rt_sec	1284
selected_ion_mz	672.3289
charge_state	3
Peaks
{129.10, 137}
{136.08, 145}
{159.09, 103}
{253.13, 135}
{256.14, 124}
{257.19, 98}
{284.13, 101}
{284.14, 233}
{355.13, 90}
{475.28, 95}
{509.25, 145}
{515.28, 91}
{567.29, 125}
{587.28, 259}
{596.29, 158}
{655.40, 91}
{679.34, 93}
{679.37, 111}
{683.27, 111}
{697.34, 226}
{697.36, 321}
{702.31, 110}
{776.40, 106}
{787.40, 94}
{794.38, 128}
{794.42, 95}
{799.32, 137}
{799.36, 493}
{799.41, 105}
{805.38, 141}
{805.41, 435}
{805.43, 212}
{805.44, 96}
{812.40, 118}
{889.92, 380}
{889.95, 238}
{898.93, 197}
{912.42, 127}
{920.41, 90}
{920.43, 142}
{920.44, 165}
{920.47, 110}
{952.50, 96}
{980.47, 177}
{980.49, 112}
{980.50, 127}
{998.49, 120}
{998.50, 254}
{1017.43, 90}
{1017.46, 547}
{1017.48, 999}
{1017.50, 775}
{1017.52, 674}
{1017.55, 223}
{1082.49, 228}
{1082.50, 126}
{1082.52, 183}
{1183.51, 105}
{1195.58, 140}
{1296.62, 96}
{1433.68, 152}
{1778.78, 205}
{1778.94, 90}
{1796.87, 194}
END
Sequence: EADGKITPWPDSRDLDLS
Conf.: 90%
Runners-up: -
Elemental formula: C87H135N23O32
Backbone bonds with an ion: 6 of 17
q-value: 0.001
Source protein: Cannabinoid receptor 2 (CNR2, P34972)
Taxon: Homo sapiens
Neutral mass: 2013.965 Da
Order not fixed by the main ion series: E1-D3, G4-P8, S12-D16, L17-S18
Ions assigned: imm. W (159.09) | b4-18 (355.13) | y9^2 (509.25) | y15^3 (567.29) | b6-18 (596.29) | b7-18 (697.36) | y7-18 (787.40) | b8-18 (794.42) | y7 (805.41) | b8 (812.40) | b16-18^2 (889.92) | b16^2 (898.93) | y8 (920.43) | b9-18 (980.49) | b9 (998.49) | y9 (1017.48) | b16 (1796.87)

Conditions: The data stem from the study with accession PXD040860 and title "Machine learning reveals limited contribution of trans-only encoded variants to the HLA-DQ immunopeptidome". Biological source: Homo sapiens. No protease step here; the peptides were measured undigested. Spectra from TripleTOF 5600.